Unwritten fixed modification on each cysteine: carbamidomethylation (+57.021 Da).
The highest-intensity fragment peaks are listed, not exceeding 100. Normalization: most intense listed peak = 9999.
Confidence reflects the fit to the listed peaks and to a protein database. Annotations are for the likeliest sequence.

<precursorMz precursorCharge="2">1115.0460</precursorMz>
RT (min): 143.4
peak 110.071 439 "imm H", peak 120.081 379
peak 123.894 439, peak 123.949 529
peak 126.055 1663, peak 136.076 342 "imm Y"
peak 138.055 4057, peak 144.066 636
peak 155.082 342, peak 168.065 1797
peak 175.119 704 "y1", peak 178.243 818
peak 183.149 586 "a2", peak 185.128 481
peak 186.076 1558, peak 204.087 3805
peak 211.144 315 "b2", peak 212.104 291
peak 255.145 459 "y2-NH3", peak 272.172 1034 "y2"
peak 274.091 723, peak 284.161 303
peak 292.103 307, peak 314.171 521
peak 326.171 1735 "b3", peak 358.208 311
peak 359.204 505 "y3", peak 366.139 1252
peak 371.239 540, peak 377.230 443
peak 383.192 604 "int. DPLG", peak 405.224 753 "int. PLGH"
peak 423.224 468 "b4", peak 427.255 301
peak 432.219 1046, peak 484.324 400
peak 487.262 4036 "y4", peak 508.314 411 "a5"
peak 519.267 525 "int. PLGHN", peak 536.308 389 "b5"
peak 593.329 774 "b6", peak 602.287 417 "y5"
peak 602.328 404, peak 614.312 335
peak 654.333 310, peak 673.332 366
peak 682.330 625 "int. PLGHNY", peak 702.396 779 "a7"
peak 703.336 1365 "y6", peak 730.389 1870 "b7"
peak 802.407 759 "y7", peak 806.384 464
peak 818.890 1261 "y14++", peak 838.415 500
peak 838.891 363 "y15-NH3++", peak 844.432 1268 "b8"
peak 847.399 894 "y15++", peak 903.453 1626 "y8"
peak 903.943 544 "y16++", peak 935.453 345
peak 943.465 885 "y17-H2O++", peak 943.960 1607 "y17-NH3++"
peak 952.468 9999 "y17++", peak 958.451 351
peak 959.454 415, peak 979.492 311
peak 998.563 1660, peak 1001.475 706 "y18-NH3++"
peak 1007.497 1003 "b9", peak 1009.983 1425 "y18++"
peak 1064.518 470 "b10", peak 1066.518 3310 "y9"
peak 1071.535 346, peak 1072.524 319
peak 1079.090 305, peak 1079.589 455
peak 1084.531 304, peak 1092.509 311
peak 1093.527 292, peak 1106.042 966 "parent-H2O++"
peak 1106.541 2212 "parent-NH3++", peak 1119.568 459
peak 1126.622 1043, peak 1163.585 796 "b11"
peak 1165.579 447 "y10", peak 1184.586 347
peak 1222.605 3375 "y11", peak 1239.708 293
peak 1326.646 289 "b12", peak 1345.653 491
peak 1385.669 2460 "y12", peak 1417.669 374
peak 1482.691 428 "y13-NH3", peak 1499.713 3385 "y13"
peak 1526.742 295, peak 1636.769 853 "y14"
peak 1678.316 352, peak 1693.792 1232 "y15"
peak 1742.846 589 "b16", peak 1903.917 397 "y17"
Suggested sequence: PLDPLGHNYGVYTVTDQSPR 99%
Mods: none; Chemical formula: C99H149N27O32; Calculated mass: 2228.0862 Da; Error: -3.9 ppm; Share of listed intensity explained: 65%; Bonds covered: 18 of 19; Taxon: Homo sapiens; Peptide ends: one end was not made by the enzyme; Residues the ladder does not order: P1-L2

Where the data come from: Sample: Homo sapiens. Proteolysis: trypsin. Recorded with HCD fragmentation (instrument: Orbitrap Fusion Lumos).